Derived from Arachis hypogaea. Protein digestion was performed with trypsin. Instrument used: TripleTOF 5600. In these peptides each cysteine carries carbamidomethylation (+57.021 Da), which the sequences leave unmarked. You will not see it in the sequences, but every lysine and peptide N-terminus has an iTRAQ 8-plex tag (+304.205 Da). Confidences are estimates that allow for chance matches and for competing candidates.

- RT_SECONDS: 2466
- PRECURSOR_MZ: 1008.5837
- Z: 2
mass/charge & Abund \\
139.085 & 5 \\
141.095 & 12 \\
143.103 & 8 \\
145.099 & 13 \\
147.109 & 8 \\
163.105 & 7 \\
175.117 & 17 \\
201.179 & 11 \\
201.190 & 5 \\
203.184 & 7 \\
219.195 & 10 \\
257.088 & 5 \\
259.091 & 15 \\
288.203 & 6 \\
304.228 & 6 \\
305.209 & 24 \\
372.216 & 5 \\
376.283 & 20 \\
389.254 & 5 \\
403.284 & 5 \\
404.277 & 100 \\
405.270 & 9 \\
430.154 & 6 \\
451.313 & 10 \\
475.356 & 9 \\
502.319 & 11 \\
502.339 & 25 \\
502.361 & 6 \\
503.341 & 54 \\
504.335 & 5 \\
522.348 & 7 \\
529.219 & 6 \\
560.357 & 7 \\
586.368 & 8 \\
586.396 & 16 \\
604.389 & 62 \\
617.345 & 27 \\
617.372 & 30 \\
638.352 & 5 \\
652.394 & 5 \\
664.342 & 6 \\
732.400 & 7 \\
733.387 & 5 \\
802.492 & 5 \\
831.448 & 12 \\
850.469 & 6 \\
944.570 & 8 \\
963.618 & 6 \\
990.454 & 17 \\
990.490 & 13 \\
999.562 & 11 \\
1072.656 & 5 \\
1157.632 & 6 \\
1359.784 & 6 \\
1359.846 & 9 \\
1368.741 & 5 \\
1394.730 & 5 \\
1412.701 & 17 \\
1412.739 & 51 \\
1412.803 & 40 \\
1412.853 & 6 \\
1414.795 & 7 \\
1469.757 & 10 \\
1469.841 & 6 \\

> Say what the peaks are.
* 175.117 = y1+ +R
* 288.203 = y2+ +L
* 389.254 = y3+ +T
* 502.339 = y4+ +L
* 617.372 = y5+ +D
* 732.400 = y6+ +D
* 831.448 = y7+ +V
* 1157.632 = y10+ +NVL
* 1412.739 = y13+ +PTG
* 404.277 = b1+ +V
* 503.341 = b2+ +V
* 604.389 = b3+ +T
* 802.492 = b5+ +PT
* 372.216 = y3-NH3+
* 1394.730 = y13-H2O+
* 586.396 = b3-H2O+
* 376.283 = a1+
* 475.356 = a2+
* 999.562 = parent-H2O++
* 305.209 = intact tag

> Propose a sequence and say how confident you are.
1. VVTPTGNVLVDDLTLR | 0.99